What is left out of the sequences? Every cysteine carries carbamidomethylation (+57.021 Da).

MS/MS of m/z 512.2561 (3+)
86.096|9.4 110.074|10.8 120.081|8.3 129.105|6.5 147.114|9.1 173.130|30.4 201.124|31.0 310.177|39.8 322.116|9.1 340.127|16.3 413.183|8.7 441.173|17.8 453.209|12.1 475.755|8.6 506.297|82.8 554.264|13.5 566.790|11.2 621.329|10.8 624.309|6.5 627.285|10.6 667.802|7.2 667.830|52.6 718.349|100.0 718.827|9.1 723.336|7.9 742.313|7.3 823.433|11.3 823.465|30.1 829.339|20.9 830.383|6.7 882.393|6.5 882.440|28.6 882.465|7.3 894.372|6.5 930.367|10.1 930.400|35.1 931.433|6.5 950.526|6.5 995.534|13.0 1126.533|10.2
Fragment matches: 718.35: y12^2, 506.30: y4, 667.83: y11^2, 310.18: y2, 201.12: b2, 173.13: a2, 882.44: y7, 441.17: TSDH internal, 340.13: SDH internal, 995.53: y8, 453.21: SDHI internal, 566.79: y9^2, 110.07: imm H, 621.33: y5, 1126.53: b10, 86.10: imm L/I, 322.12: SDH-H2O internal, 147.11: y1, 120.08: imm F, 624.31: y10^2
First choice: VTSDHINFDPVYK
P(correct): 99%
Mods: none
Chemical formula: C70H103N17O22
Precursor mass error: +0.1 ppm
Backbone bonds with an ion: 11 of 12
Observed mass: 1533.746 Da
Residues whose order the peaks leave open: N7-F8

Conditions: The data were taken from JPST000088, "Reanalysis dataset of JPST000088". The specimen is from Homo sapiens. Proteolysis: trypsin. The measurements were made on TripleTOF 5600.